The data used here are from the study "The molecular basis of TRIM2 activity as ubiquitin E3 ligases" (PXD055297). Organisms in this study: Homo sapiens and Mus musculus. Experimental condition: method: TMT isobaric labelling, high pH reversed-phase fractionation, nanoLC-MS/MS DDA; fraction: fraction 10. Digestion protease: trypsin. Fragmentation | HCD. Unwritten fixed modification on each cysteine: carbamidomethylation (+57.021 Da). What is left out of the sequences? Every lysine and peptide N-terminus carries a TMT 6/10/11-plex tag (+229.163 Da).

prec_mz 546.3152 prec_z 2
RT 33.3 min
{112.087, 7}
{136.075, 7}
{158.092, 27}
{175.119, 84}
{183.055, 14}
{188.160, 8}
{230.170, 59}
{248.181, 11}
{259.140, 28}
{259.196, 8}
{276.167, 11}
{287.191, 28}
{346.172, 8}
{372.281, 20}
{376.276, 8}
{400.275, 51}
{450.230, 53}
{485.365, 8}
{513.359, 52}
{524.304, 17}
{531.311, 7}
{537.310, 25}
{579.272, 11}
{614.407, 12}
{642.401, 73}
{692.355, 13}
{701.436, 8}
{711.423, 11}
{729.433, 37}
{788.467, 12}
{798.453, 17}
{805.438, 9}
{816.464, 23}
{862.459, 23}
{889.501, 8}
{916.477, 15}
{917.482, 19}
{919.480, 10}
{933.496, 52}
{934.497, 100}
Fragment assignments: 175.119 (y1); 276.167 (y2); 450.230 (y4); 579.272 (y5); 692.355 (y6); 805.438 (y7); 287.191 (b1); 400.275 (b2); 513.359 (b3); 642.401 (b4); 729.433 (b5); 816.464 (b6); 158.092 (y1-NH3); 259.140 (y2-NH3); 346.172 (y3-NH3); 711.423 (b5-H2O); 798.453 (b6-H2O); 259.196 (a1); 372.281 (a2); 485.365 (a3); 614.407 (a4); 701.436 (a5); 788.467 (a6); 537.310 (precursor-H2O^2); 112.087 (imm(R-NH3)); 230.170 (tag ion)
Hits: {"GLLESSTR": "99%"}
Precursor mass error: -2.5 ppm; Share of listed intensity explained: 70%; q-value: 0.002